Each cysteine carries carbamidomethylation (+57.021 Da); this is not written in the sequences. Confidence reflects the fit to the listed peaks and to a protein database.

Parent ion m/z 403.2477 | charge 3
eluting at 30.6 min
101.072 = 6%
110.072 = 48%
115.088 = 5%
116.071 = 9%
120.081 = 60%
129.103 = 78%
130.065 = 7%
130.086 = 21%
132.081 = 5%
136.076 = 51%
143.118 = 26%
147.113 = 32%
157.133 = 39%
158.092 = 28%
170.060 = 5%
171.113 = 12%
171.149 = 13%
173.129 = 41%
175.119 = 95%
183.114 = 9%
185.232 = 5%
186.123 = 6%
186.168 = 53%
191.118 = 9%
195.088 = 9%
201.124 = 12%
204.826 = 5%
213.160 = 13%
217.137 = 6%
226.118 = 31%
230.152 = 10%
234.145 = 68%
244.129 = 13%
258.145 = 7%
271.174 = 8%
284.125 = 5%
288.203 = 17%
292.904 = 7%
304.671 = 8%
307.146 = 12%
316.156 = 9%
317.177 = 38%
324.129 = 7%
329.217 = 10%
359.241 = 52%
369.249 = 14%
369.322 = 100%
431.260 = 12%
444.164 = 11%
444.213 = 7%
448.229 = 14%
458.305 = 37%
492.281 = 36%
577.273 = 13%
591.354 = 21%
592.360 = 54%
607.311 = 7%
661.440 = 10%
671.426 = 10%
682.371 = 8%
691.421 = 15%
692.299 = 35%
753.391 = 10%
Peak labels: 175.12 [y1+] | 288.20 [y2+] | 359.24 [y3+] | 458.31 [y4+] | 671.43 [y6+] | 230.15 [b2+] | 158.09 [y1-NH3+] | 271.17 [y2-NH3+] | 317.18 [b6-H2O++] | 110.07 [H immonium]
Putative IDs:
  KTHGINVVAIR	0.99
Elemental formula: C53H94N18O14
Theoretical neutral mass: 1206.7197 Da
Precursor mass error: +1.3 ppm
Backbone bonds with an ion: 6 of 10
Measured neutral mass: 1206.721 Da

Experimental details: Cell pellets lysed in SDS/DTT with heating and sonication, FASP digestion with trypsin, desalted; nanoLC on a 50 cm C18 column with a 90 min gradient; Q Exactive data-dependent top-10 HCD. Peptides were produced with trypsin as the protease. The mass spectrometer used for acquisition was Q Exactive.